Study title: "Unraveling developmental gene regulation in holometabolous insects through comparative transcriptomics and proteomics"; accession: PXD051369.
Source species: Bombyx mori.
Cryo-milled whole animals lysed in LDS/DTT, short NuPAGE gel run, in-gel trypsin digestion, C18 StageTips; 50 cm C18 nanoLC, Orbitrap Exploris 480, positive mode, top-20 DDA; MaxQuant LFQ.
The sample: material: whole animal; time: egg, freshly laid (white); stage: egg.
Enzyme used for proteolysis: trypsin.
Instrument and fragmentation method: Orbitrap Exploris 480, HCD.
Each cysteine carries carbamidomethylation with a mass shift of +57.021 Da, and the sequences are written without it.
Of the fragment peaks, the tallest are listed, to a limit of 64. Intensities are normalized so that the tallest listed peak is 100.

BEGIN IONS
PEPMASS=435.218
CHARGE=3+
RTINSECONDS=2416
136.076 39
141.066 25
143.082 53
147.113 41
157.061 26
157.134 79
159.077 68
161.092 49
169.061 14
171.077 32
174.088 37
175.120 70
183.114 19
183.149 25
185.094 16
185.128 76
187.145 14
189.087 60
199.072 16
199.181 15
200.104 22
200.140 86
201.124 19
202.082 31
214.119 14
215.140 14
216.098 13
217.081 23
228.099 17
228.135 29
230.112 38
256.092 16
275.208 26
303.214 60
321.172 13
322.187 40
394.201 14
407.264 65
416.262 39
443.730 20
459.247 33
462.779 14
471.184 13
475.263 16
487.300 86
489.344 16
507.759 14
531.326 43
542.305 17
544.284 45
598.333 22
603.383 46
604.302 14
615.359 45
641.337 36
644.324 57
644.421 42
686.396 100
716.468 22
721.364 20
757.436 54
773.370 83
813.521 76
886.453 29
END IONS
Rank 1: STTGALEGQHFR
Chance of being right: 99%
Modified residues: none
Chemical formula: C55H86N18O19
Share of listed intensity explained: 23%
Measured neutral mass: 1302.632 Da
Peptide ends: one end was not made by the enzyme
Stretches of unproven order: S1-T2, G4-A5, G8-Q9
Explained peaks: 161.09 a2; 171.08 b2-18; 175.12 y1; 189.09 b2; 230.11 int. TGA; 322.19 y2; 443.73 y7^2+; 459.25 y3; 507.76 y9^2+; 644.32 y5; 773.37 y6; 886.45 y7